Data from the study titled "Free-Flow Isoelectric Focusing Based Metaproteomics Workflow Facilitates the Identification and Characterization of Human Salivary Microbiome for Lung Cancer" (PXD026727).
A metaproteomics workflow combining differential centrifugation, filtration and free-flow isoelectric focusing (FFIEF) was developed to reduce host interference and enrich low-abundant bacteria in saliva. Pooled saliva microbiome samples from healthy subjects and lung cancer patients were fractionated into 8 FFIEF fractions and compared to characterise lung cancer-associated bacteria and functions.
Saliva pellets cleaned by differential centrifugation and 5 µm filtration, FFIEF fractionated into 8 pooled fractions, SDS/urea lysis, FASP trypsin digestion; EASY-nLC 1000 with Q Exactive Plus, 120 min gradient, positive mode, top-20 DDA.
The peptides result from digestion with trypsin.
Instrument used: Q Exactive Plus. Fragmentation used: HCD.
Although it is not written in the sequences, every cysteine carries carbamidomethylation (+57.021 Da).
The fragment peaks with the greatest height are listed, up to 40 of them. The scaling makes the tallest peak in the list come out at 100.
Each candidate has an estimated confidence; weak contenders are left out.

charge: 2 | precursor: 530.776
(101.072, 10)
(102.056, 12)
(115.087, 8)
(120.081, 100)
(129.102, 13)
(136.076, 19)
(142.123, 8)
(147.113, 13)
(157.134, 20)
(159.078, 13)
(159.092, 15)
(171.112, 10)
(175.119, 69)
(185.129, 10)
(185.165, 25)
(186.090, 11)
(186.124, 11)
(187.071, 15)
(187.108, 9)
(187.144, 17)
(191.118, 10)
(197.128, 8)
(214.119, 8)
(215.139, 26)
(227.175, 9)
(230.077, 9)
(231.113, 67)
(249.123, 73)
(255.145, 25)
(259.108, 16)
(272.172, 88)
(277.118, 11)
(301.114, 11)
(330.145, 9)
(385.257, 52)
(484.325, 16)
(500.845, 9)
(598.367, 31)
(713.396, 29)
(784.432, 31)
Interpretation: EFADNVLPR (almost certain)
Molecular formula: C47H73N13O15; Monoisotopic mass: 1059.5349 Da; Intensity explained: 66%
Peak assignments:
120.081  imm F
272.172  y2
249.123  a2
175.119  y1
385.257  y3
598.367  y5
784.432  y7
713.396  y6
255.145  y2-NH3
259.108  b2-H2O
484.325  y4
187.071  AD internal
159.078  AD-CO internal
102.056  a1
186.124  NV-CO internal
277.118  b2
301.114  ADN internal
330.145  b3-H2O
230.077  DN internal
214.119  NV internal